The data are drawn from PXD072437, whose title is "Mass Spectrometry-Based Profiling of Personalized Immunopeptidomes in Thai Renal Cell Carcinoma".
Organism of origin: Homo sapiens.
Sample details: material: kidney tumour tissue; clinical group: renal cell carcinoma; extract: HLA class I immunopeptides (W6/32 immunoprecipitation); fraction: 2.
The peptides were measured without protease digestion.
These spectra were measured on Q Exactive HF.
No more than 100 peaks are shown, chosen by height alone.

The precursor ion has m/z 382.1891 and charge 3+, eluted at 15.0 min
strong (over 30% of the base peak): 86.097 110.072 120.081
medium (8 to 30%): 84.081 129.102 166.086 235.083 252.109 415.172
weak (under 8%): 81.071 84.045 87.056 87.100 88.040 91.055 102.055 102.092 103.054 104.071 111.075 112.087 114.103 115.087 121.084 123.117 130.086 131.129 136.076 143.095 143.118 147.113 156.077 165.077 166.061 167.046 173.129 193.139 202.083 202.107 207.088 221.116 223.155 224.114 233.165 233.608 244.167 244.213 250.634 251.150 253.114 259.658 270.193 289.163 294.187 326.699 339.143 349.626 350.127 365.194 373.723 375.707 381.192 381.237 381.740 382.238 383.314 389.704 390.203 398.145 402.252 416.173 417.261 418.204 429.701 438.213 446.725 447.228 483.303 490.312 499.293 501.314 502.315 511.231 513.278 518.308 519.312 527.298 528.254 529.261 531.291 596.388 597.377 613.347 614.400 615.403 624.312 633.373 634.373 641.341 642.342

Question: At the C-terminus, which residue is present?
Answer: Phenylalanine, symbol F.

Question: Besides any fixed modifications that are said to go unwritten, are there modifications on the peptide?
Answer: None.

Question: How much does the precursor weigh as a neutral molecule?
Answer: Taking the proton mass 1.00728 off the m/z and then multiplying by 3 gives 1143.545 Da.

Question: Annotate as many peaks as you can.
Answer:
- 86.097: imm L/I
- 87.056: a1
- 87.100: imm L/I isotope
- 110.072: imm H
- 111.075: imm H isotope
- 120.081: imm F
- 121.084: imm F isotope
- 136.076: imm Y
- 166.086: y1
- 202.083: internal NS
- 223.155: internal LH-CO
- 224.114: a2
- 235.083: b2-NH3
- 251.150: internal LH
- 252.109: b2
- 253.114: b2 isotope
- 339.143: internal HNS
- 365.194: internal LHN
- 389.704: b6++
- 390.203: b6++ isotope
- 398.145: b3-NH3
- 415.172: b3
- 416.173: b3 isotope
- 438.213: b7-NH3++
- 446.725: b7++
- 447.228: b7++ isotope
- 511.231: b4-NH3
- 527.298: internal HYIL
- 528.254: b4
- 529.261: b4 isotope
- 613.347: a5
- 624.312: b5-NH3
- 641.341: b5
- 642.342: b5 isotope

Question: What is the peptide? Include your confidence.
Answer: NHYILHNSF (0.99)

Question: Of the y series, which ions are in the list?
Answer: y1.